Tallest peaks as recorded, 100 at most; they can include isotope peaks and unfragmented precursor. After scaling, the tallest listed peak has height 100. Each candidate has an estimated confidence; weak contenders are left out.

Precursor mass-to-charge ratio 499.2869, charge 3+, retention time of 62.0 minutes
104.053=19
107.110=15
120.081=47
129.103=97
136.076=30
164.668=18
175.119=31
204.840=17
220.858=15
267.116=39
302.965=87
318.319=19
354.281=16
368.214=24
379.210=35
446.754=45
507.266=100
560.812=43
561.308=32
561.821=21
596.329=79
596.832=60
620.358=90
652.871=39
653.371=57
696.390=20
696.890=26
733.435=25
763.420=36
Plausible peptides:
1. MYIKQVIIQGFR (90%)
Mods: none | Chemical formula: C70H114N18O16S | Monoisotopic mass: 1494.8381 Da | Error: +0.5 ppm | Backbone bonds with an ion: 5 of 11 | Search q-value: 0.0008
Fragment assignments: 507.266 [y4]; 620.358 [y5]; 120.081 [immonium F]; 267.116 [a2]; 763.420 [b6]; 379.210 [y3]; 175.119 [y1]; 136.076 [immonium Y]; 733.435 [y6]; 104.053 [immonium M]

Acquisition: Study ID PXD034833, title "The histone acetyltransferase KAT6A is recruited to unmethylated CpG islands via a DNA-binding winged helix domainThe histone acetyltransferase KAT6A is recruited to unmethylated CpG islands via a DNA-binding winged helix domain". The analysed material came from Homo sapiens. For digestion, trypsin was used. MS instrument: Q Exactive HF | fragmentation: HCD.